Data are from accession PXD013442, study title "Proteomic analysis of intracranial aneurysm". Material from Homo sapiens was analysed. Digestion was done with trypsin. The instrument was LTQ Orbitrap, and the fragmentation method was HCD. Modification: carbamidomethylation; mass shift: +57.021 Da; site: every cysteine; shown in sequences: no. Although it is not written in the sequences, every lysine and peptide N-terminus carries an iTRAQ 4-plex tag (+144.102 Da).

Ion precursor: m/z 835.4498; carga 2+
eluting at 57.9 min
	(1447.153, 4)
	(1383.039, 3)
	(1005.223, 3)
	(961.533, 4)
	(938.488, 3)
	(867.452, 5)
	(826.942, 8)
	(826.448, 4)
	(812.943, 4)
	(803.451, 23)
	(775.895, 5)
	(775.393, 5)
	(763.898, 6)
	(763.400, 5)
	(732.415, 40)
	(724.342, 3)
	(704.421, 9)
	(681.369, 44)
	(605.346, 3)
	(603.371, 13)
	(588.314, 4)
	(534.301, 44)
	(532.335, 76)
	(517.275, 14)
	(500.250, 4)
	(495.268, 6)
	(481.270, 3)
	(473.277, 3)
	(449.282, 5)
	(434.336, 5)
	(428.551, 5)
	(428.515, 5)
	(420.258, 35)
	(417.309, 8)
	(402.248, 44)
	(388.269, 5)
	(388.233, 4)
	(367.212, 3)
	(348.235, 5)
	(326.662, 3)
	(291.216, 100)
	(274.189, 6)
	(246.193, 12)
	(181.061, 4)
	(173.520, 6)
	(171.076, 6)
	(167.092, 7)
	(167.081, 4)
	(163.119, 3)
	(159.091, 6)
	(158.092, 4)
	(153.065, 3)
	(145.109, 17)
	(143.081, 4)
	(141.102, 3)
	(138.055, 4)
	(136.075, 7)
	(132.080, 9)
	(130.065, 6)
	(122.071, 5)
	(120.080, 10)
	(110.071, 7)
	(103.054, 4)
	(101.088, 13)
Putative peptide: KDAEAWFNEK
ID confidence: firm, 99%
PTMs: only the fixed ones
Theoretical neutral mass: 1668.8837 Da
Matched intensity: 71%
Cleavages seen: 9 of 9
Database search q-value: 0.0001
Precursor neutral mass: 1668.885 Da
Explained peaks:
immonium F 120.080
intact tag 145.109
immonium W 159.091
y1-NH3 274.189
y1 291.216
y2-H2O 402.248
b1 417.309
y2 420.258
b6 2+ 495.268
y3-NH3 517.275
b2 532.335
y3 534.301
b3 603.371
y4 681.369
a4 704.421
b4 732.415
b5 803.451
precursor-H2O 2+ 826.448
precursor-NH3 2+ 826.942
y5 867.452
y6 938.488